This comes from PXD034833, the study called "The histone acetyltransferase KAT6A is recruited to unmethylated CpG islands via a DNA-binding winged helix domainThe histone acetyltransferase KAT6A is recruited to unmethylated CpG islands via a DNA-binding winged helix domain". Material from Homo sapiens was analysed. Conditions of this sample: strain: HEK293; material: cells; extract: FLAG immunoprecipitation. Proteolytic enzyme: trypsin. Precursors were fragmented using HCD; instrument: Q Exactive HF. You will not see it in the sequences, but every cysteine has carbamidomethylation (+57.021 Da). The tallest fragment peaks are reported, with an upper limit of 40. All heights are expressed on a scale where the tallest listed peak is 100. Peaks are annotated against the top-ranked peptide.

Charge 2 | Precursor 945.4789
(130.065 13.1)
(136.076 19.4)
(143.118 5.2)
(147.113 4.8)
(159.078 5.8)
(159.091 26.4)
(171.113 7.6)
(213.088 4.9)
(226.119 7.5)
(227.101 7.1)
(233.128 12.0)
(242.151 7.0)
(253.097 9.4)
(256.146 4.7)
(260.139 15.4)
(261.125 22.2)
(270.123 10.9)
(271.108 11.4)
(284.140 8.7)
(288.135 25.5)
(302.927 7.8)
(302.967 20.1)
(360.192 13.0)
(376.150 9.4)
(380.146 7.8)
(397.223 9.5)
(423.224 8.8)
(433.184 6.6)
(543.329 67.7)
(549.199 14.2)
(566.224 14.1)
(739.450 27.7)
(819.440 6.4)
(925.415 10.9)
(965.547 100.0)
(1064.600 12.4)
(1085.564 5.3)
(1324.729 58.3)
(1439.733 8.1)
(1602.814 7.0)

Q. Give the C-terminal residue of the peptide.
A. Lysine, i.e. K.

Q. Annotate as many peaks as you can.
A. 136.076 -> immonium Y, 147.113 -> y1, 159.091 -> immonium W, 213.088 -> int(DP), 227.101 -> int(PE), 233.128 -> int(PY-CO), 256.146 -> int(PW-CO), 260.139 -> a2, 261.125 -> int(PY), 270.123 -> b2-H2O, 284.140 -> int(PW), 288.135 -> b2, 360.192 -> int(PYV), 376.150 -> int(YDP), 380.146 -> int(TYD), 397.223 -> int(PWL), 423.224 -> int(VPEP), 433.184 -> b3-H2O, 543.329 -> y4, 566.224 -> b4, 739.450 -> y6, 925.415 -> b7, 965.547 -> y8, 1324.729 -> y11, 1602.814 -> y13

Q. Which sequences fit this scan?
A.
#1 WTYDPYVPEPVPWLK - high, 99%

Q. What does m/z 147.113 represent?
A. The signal at m/z 147.113 is annotated y1: the last residue (K), charge 1+.